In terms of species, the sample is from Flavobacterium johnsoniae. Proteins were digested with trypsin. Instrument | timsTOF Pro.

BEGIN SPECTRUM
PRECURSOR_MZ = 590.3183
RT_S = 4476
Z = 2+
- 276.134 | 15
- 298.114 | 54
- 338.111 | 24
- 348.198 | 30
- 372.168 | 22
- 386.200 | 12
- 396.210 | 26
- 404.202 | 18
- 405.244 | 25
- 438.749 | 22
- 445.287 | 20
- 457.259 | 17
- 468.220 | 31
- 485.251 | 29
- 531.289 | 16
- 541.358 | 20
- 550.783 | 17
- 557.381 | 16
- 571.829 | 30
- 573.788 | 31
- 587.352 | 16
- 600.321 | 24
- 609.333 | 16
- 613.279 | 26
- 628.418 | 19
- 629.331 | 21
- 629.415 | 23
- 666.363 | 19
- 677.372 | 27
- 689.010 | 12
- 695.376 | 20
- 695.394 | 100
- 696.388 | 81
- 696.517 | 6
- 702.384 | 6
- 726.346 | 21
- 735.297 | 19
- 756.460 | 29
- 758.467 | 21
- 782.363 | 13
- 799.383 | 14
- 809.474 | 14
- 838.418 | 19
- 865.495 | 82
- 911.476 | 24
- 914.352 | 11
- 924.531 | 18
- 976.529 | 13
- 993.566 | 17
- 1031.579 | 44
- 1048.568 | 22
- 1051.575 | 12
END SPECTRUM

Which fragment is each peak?
ion	m/z
y5	695.394
y5 2+	348.198
y7 +GI	865.495
b3 +WQG	372.168
b4 +I	485.251
y8-NH3	976.529
b4-NH3	468.220
a4	457.259

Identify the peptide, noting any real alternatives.
WQGIPFYLR
Match confidence: 98%

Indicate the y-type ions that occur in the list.
y5 and y7.

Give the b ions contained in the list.
b3 and b4.

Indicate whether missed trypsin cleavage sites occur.
Zero missed sites.